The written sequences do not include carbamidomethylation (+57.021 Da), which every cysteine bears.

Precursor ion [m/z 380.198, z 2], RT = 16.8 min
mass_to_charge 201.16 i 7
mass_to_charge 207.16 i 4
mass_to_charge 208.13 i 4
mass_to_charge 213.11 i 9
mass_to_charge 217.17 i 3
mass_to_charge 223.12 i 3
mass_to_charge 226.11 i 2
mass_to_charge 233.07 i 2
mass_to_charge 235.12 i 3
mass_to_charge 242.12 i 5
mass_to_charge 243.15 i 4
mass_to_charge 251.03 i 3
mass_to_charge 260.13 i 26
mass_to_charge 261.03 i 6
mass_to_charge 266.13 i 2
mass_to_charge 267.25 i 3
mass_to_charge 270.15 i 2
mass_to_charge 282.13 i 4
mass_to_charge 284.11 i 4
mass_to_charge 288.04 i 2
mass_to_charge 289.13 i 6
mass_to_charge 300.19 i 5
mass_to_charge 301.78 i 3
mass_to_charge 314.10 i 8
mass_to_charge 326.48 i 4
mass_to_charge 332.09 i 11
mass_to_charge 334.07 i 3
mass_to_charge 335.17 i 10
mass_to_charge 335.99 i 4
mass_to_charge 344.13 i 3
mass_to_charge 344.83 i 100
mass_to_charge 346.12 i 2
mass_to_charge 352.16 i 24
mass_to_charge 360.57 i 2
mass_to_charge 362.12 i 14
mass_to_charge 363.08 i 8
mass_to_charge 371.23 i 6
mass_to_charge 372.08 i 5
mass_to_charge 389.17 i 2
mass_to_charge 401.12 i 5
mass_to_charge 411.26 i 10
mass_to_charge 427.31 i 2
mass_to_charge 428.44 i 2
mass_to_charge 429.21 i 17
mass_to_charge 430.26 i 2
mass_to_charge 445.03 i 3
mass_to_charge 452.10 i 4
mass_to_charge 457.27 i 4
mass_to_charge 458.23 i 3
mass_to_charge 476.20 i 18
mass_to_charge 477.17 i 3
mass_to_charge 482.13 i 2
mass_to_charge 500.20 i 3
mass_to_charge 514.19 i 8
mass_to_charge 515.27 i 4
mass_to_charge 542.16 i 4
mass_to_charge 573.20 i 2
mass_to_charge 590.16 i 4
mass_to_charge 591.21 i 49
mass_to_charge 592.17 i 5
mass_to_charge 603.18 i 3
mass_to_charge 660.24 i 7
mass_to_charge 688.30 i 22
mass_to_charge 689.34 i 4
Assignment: APDSEIK
Certainty: 99%
Other candidates: n/a
Mods: none | Elemental formula: C32H54N8O13 | Calculated monoisotopic mass: 758.3810 Da | Explained intensity: 49% | Bonds covered: 5 of 6 | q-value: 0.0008 | Protein match: Phosphate acetyltransferase (pta, P39646) | Residues: 252-258 | Protein's organism: Bacillus subtilis | Precursor neutral mass: 758.381 Da | Stretches of unproven order: I6-K7
Peak annotations:
344.83  y6(2+)
591.21  y5
260.13  y2
688.30  y6
476.20  y4
592.17  y5 13C
242.12  y2-18
284.11  b3
689.34  y6 13C
477.17  y4 13C
500.20  b5
389.17  y3
482.13  b5-18
266.13  b3-18
573.20  y5-18

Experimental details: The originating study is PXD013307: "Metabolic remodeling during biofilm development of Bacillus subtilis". Source organism: Bacillus subtilis subsp. subtilis NCIB 3610 = ATCC 6051 = DSM 10. Experimental condition: strain: NCIB 3610; material: pellicle biofilm cells; time: 32 h. Enzyme used for proteolysis: trypsin. Fragmentation used: HCD. Low-resolution MS/MS; allow 0.5 m/z on fragment masses.